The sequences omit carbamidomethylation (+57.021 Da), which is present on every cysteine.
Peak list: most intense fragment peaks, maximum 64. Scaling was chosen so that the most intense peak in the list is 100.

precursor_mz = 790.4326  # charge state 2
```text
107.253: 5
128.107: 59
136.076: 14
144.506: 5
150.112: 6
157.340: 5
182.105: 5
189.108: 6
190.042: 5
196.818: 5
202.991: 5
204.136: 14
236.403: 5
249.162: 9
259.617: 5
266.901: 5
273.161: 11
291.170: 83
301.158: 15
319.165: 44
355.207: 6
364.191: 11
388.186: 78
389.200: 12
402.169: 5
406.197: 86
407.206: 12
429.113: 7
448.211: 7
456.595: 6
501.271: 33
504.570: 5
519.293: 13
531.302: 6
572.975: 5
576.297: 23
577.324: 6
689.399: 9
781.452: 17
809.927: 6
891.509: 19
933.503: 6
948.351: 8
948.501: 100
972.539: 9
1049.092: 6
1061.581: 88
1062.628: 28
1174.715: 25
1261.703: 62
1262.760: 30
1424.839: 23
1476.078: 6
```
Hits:
1) (ac)-LYSILGTTLKDEGK: 0.99
Calculated mass: 1578.8505 Da; Error: +0.1 ppm; Matched intensity: 67%; Backbone bonds with an ion: 8 of 13; Protein match: WD repeat-containing protein 1 (WDR1, O75083); Protein positions: 471-484
Fragment ions: 128.107 [a1] | 136.076 [immonium Y] | 204.136 [y2] | 291.170 [a2] | 301.158 [b2-H2O] | 319.165 [b2] | 388.186 [b3-H2O] | 406.197 [b3] | 448.211 [y4] | 501.271 [b4-H2O] | 531.302 [y10++] | 576.297 [y5] | 689.399 [b6] | 948.501 [y9] | 1061.581 [y10] | 1261.703 [y12]

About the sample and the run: The specimen is from Homo sapiens. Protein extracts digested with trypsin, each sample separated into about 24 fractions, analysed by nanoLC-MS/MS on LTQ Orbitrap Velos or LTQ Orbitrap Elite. Digest: trypsin. Fragmentation | HCD.